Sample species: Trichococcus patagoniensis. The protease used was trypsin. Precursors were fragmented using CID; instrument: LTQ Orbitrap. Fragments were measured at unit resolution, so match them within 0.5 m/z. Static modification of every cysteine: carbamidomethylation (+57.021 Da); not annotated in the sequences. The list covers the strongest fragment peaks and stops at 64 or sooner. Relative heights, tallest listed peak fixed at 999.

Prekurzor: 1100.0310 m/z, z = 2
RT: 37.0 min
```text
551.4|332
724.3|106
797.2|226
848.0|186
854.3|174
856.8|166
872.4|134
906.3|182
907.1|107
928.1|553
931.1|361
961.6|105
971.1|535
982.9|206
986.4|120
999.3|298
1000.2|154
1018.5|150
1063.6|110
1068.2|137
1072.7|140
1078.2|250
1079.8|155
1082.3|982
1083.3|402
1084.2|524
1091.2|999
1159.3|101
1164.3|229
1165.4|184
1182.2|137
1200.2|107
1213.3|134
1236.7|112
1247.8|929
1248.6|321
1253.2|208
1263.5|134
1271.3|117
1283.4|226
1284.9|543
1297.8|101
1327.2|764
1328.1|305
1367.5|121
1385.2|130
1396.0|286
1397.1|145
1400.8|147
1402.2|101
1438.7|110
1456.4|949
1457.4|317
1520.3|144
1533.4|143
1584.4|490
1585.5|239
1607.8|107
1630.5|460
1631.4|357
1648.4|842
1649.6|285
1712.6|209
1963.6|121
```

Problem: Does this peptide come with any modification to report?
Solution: No modification to report.

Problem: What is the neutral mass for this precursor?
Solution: 2198.047 Da, where the mass equals 2 times (m/z − 1.00728).

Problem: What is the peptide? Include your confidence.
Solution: {"EEEVQKENLTAMMDGYIAK": 0.99}

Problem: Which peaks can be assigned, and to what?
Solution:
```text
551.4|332 none
724.3|106 none
797.2|226 y7+
848.0|186 none
854.3|174 b7-H2O+
856.8|166 y15++
872.4|134 b7+
906.3|182 y16++
907.1|107 none
928.1|553 y8+
931.1|361 none
961.6|105 none
971.1|535 y17++
982.9|206 none
986.4|120 b8+
999.3|298 y9+
1000.2|154 y9+ isotope
1018.5|150 none
1063.6|110 none
1068.2|137 none
1072.7|140 none
1078.2|250 none
1079.8|155 none
1082.3|982 none
1083.3|402 none
1084.2|524 none
1091.2|999 precursor-H2O++
1159.3|101 none
1164.3|229 none
1165.4|184 none
1182.2|137 b10-H2O+
1200.2|107 b10+
1213.3|134 y11+
1236.7|112 none
1247.8|929 none
1248.6|321 none
1253.2|208 b11-H2O+
1263.5|134 none
1271.3|117 b11+
1283.4|226 none
1284.9|543 none
1297.8|101 none
1327.2|764 y12+
1328.1|305 y12+ isotope
1367.5|121 none
1385.2|130 b12-NH3+
1396.0|286 none
1397.1|145 none
1400.8|147 none
1402.2|101 b12+
1438.7|110 none
1456.4|949 y13+
1457.4|317 y13+ isotope
1520.3|144 none
1533.4|143 b13+
1584.4|490 y14+
1585.5|239 y14+ isotope
1607.8|107 none
1630.5|460 b14-H2O+
1631.4|357 b14-H2O+ isotope
1648.4|842 b14+
1649.6|285 none
1712.6|209 y15+
1963.6|121 b17-H2O+
```

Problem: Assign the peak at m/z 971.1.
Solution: The signal at m/z 971.1 is annotated y17++: the last 17 residues (EVQKENLTAMMDGYIAK), charge 2+.

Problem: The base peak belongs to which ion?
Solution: The ion precursor-H2O++ gives the peak at m/z 1091.2; it corresponds to the whole peptide after loss of water.

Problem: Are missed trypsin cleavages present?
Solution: Total missed: 1 (after K6).